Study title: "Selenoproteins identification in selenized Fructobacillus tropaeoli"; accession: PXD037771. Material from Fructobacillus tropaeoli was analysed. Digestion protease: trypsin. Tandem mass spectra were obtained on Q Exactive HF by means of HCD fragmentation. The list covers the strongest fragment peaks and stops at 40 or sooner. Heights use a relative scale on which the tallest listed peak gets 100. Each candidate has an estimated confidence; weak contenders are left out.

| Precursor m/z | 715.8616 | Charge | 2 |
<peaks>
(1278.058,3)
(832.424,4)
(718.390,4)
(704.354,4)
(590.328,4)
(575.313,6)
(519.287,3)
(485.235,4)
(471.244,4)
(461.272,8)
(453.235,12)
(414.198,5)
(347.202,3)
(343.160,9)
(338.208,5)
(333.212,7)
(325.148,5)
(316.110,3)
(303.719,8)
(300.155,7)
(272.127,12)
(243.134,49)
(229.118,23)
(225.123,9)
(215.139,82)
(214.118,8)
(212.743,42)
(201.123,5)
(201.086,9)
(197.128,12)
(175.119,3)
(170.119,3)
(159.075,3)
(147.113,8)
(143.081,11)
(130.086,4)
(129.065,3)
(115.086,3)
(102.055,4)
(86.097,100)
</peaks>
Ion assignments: y1 +K at 147.113; y3 +SV at 333.212; y5 +GA at 461.272; y6 +N at 575.313; y7 +E at 704.354; b2 +EI at 243.134; b4 +ID at 471.244; y1-NH3 at 130.086; b2-H2O at 225.123; b3-H2O at 338.208; b4-H2O at 453.235; a1 at 102.055; a2 at 215.139; internal AA-CO at 115.086; internal GA at 129.065; internal AA at 143.081; internal AS at 159.075; internal ID-CO at 201.123; internal ID at 229.118; internal IDA at 300.155; Imm-L/I at 86.097
Assignment: EIIDAANENGASVK
Confidence: 0.99
PTMs: none; Elemental formula: C59H99N17O24; Theoretical neutral mass: 1429.7049 Da; Precursor mass error: +2.6 ppm; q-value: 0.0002; Precursor neutral mass: 1429.709 Da; Residues whose order the peaks leave open: E1-I2, I3-D4, A5-N7, G10-A11, S12-V13